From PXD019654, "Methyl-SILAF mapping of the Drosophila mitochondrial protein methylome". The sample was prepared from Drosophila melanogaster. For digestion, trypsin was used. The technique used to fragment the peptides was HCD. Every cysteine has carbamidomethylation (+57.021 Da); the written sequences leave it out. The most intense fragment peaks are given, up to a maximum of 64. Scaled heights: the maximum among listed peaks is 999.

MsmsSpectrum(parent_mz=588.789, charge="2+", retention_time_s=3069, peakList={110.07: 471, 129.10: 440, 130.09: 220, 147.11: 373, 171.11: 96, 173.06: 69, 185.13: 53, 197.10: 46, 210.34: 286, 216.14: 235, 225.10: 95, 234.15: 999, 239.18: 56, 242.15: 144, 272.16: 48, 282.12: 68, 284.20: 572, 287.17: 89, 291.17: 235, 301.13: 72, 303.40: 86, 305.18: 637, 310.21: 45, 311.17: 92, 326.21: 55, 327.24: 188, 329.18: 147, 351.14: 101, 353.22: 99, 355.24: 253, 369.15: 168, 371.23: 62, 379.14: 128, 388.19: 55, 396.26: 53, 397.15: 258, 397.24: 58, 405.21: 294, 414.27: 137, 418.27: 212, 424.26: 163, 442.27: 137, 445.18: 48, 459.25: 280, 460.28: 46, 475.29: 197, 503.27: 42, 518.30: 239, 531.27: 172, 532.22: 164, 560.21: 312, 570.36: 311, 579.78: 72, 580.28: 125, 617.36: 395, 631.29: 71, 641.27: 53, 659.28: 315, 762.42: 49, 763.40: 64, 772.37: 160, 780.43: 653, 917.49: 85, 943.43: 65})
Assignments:
- y2, 234.15
- y7, 780.43
- immonium H, 110.07
- y1-H2O, 129.10
- y6, 617.36
- y1, 147.11
- b6, 659.28
- b5, 560.21
- y4, 405.21
- y8(2+), 459.25
- b4, 397.15
- y5, 518.30
- y2-H2O, 216.14
- y3, 291.17
- y1-NH3, 130.09
- y10(2+), 531.27
- a4, 369.15
- a5, 532.22
- b7, 772.37
- b4-H2O, 379.14
- parent-NH3(2+), 580.28
- SH internal, 225.10
- y8, 917.49
- HY internal, 301.13
- parent-H2O(2+), 579.78
- a6, 631.29
- b2, 173.06
- GSH internal, 282.12
- b9, 943.43
- y7-NH3, 763.40
- y4-NH3, 388.19
- b6-H2O, 641.27
- y7-H2O, 762.42
- GSHY internal, 445.18
- SH-CO internal, 197.10
Candidate sequences:
1) DGSHYVINGSK	high
Mods: none; Share of listed intensity explained: 63%; Bonds covered: 10 of 10; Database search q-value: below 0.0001; Residues the ladder does not order: none